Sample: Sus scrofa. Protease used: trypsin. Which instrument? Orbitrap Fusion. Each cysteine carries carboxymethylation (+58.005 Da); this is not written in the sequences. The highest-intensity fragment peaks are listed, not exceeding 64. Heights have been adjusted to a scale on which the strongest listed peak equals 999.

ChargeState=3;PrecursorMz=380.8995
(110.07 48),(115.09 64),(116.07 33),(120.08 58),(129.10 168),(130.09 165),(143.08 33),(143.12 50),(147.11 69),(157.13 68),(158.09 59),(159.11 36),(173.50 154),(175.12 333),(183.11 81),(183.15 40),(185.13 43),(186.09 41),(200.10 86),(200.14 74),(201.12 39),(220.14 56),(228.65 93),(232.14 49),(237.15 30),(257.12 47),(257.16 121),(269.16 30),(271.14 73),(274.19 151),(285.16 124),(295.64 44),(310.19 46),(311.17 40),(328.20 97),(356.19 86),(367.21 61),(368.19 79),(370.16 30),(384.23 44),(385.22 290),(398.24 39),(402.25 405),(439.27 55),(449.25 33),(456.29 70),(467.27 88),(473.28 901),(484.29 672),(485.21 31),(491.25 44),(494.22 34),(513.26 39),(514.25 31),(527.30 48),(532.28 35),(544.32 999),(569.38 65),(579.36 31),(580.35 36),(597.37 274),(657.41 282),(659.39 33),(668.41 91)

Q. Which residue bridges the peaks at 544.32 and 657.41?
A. The step is 113.09; leucine or isoleucine (L/I) has residue mass 113.08 and matches it.

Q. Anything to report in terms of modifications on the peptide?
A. No, nothing to report.

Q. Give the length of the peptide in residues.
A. Its length is 11 residues.

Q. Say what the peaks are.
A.
mz,ion
544.32,y5+
473.28,y4+
484.29,b5+
402.25,y3+
175.12,y1+
385.22,b4+
657.41,y6+
597.37,b6+
274.19,y2+
285.16,int QGV
257.16,y2-NH3+
328.20,b3+
668.41,b7+
467.27,b5-NH3+
356.19,int AQGV
200.10,int AQ
183.11,b2-NH3+
368.19,b4-NH3+
200.14,b2+
271.14,int AAQ
456.29,a5+
157.13,int LA-CO
569.38,a6+
115.09,int AA-CO
367.21,b4-H2O+
158.09,y1-NH3+
527.30,y5-NH3+
257.12,int AQG
310.19,b3-H2O+
384.23,y3-H2O+
185.13,int LA
186.09,int QG
311.17,b3-NH3+
398.24,int QGVL
143.08,int AA
579.36,b6-H2O+
237.15,y4++

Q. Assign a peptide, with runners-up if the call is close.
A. KAQGVLAAQVR (0.99)